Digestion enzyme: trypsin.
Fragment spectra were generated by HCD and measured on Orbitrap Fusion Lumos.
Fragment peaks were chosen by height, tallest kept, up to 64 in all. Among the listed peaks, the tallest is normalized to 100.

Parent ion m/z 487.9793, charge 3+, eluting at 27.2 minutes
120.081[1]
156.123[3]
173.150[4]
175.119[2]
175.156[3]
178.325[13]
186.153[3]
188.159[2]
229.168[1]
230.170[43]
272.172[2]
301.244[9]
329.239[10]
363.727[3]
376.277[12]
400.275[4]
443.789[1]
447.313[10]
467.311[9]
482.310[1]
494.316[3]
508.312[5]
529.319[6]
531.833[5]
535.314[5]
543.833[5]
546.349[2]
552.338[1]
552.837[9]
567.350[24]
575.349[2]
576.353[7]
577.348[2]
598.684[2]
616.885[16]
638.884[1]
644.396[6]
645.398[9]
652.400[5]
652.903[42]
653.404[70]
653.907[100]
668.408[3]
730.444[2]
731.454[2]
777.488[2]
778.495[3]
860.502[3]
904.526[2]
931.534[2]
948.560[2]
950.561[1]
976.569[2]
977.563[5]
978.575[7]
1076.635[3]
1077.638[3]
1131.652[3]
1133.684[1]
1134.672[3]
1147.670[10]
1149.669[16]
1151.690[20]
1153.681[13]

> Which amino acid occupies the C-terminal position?
Lysine (K).

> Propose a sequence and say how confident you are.
1) (tmt)-VAEK(tmt)EAK(tmt): very strong, 99%

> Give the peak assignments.
  230.170 cleaved tag
  301.244 a1
  329.239 b1
  376.277 y1
  400.275 b2
  443.789 b4²⁺
  447.313 y2
  467.311 y4²⁺
  482.310 p-NH3³⁺
  508.312 b5²⁺
  529.319 b3
  531.833 y5²⁺
  535.314 b6-NH3²⁺
  543.833 b6²⁺
  567.350 y6²⁺
  576.353 y3
  1133.684 y6

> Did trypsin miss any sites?
1 in total, after K4.

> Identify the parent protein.
Lysine--tRNA ligase (KARS1, Q15046), residues 33 to 39.

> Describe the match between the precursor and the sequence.
The calculated m/z comes out at 487.9796, for an error of -0.7 ppm.